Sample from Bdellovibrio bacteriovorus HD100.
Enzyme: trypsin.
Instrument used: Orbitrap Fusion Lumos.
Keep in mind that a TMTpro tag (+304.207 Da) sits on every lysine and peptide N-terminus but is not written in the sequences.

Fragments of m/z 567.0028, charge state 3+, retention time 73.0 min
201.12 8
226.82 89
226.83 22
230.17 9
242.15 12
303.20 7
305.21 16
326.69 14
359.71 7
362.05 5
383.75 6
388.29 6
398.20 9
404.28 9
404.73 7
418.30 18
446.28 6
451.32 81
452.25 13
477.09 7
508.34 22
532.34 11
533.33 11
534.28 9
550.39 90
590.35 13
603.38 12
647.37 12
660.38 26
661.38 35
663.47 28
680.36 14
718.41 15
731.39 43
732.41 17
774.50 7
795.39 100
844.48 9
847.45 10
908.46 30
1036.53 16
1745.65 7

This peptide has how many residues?
9 residues in total.

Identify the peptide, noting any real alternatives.
M(ox)DLDLQIVK
How sure: 0.99

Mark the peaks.
451.32 -> y1; 550.39 -> y2; 663.47 -> y3; 452.25 -> b1; 680.36 -> b3; 795.39 -> b4; 908.46 -> b5; 1036.53 -> b6; 774.50 -> y4-NH3; 731.39 -> b4-CH4SO; 242.15 -> int(LQ); 305.21 -> intact tag

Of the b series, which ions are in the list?
b1, b3, b4, b5 and b6.

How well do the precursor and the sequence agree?
The error is -1.0 ppm relative to the theoretical m/z of 567.0034.